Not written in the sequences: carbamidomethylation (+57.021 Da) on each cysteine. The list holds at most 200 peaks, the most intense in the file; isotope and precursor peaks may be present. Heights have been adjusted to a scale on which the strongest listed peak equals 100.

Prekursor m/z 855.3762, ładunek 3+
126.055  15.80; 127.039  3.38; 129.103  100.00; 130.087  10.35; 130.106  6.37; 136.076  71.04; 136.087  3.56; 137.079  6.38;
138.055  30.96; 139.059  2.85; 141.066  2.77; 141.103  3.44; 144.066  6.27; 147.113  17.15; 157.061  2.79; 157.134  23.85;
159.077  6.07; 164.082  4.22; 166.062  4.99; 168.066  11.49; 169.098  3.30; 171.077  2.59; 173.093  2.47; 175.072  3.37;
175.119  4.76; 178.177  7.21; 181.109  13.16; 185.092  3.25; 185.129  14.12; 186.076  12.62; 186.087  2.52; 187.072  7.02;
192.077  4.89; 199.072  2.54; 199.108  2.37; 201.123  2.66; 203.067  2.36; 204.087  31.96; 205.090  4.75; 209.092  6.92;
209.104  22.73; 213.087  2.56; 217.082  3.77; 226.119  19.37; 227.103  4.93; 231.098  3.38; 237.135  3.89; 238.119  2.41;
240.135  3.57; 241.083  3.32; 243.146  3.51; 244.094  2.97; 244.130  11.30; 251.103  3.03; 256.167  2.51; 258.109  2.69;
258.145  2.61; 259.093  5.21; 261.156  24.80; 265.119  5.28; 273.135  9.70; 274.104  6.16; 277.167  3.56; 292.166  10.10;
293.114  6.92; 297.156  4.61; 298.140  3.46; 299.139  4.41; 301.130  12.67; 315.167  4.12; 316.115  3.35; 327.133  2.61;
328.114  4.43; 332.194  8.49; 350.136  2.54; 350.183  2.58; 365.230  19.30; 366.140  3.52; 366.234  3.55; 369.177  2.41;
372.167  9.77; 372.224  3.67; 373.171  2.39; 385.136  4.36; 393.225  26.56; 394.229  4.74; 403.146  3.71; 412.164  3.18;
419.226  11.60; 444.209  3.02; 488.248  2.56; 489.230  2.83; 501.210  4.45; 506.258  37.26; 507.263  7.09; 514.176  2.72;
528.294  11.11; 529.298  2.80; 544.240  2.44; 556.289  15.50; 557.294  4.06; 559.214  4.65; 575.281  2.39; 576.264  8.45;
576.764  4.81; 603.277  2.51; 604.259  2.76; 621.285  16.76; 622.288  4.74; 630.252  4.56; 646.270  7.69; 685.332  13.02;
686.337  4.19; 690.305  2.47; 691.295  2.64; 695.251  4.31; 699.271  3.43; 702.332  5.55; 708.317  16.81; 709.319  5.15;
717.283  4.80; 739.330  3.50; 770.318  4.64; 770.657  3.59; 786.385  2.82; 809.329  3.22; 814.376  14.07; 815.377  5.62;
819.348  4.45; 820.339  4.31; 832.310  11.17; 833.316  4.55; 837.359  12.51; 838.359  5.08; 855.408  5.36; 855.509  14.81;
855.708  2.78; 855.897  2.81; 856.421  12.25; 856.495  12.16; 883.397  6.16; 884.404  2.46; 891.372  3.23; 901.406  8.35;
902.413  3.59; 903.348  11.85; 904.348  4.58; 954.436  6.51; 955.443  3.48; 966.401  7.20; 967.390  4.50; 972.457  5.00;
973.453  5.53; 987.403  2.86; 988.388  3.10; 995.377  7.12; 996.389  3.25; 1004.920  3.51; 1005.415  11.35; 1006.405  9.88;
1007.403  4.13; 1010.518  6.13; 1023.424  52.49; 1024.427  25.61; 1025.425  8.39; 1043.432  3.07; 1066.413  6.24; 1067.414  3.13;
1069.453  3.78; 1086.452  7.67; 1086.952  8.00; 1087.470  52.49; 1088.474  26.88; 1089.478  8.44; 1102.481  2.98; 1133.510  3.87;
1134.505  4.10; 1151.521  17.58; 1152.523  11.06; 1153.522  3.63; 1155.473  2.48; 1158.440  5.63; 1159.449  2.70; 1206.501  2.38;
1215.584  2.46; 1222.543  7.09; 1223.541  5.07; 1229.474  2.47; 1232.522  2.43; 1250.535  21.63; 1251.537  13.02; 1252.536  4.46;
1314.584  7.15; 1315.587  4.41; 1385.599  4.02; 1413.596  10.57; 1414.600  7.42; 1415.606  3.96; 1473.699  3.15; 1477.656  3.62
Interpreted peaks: {"129.103": "y1-18", "130.087": "y1-17", "130.106": "y1-18 iso1", "136.076": "imm(Y)", "137.079": "imm(Y) iso1", "141.066": "internal-SA-18", "147.113": "y1", "157.061": "internal-SS-18", "157.134": "a2", "159.077": "internal-SA", "175.072": "internal-SS", "181.109": "internal-AH-28", "185.129": "b2", "186.087": "internal-AN", "187.072": "internal-AD", "199.072": "internal-Q(deam)S-18", "203.067": "internal-SN(deam)", "209.104": "internal-AH", "217.082": "internal-Q(deam)S", "231.098": "internal-EQ(deam)-28", "241.083": "internal-EQ(deam)-18", "243.146": "y2-18", "244.130": "y2-17", "256.167": "b3", "259.093": "internal-EQ(deam)", "261.156": "y2", "265.119": "internal-YE-28", "273.135": "internal-HY-28", "274.104": "internal-SAD", "292.166": "internal-YK", "293.114": "internal-YE", "299.139": "internal-YY-28", "301.130": "internal-HY", "315.167": "y3-17", "316.115": "internal-GEE", "327.133": "internal-YY", "332.194": "y3", "350.136": "internal-ADY", "365.230": "a4", "366.234": "a4 iso1", "372.167": "internal-AHY", "373.171": "internal-AHY iso1", "393.225": "b4", "394.229": "b4 iso1", "403.146": "internal-Q(deam)SAD", "419.226": "y4", "444.209": "internal-KGEE", "488.248": "y5-18", "489.230": "y5-17", "501.210": "internal-AHYE", "506.258": "y5", "507.263": "y5 iso1", "528.294": "a5", "529.298": "a5 iso1", "544.240": "b10^2", "556.289": "b5", "557.294": "b5 iso1", "559.214": "internal-HYEQ(deam)", "576.264": "y11^2", "576.764": "y11^2 iso1", "603.277": "y6-18", "604.259": "y6-17", "621.285": "y6", "622.288": "y6 iso1", "685.332": "b6", "686.337": "b6 iso1", "690.305": "y7-18", "691.295": "y7-17", "708.317": "y7", "709.319": "y7 iso1", "739.330": "y13^2", "770.318": "y20^3", "770.657": "y20^3 iso1", "786.385": "a7", "814.376": "b7", "815.377": "b7 iso1", "819.348": "y8-18", "820.339": "y8-17", "837.359": "y8", "838.359": "y8 iso1", "883.397": "b8-18", "884.404": "b8-18 iso1", "901.406": "b8", "902.413": "b8 iso1", "954.436": "b9-18", "955.443": "b9-18 iso1", "966.401": "y9", "1004.920": "y18^2", "1005.415": "y10-18", "1006.405": "y10-17", "1007.403": "y10-17 iso1", "1023.424": "y10", "1024.427": "y10 iso1", "1025.425": "y10 iso2", "1069.453": "b10-18", "1086.452": "y19^2", "1086.952": "y19^2 iso1", "1087.470": "b10", "1088.474": "b10 iso1", "1089.478": "b10 iso2", "1133.510": "y11-18", "1134.505": "y11-18 iso1", "1151.521": "y11", "1152.523": "y11 iso1", "1153.522": "y11 iso2", "1222.543": "a11", "1223.541": "a11 iso1", "1232.522": "b11-18", "1250.535": "b11", "1251.537": "b11 iso1", "1252.536": "b11 iso2", "1314.584": "y12", "1315.587": "y12 iso1", "1385.599": "a12", "1413.596": "b12", "1414.600": "b12 iso1", "1415.606": "b12 iso2", "1477.656": "y13"}
Rank 1: AIAHYEQ(deam)SADYYKGEESN(deam)SSANK, secure
Formula: C109H158N28O44 | Error: +3.2 ppm | Intensity explained: 72% | Cleavages seen: 20 of 22 | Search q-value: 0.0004 | Residues the ladder does not order: A1-I2, A9-D10

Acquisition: The sample: organism: Mus musculus; material: brain; treatment: sialidase. Protein cleavage by trypsin. The spectra come from Orbitrap Fusion Lumos, and fragmentation was by HCD.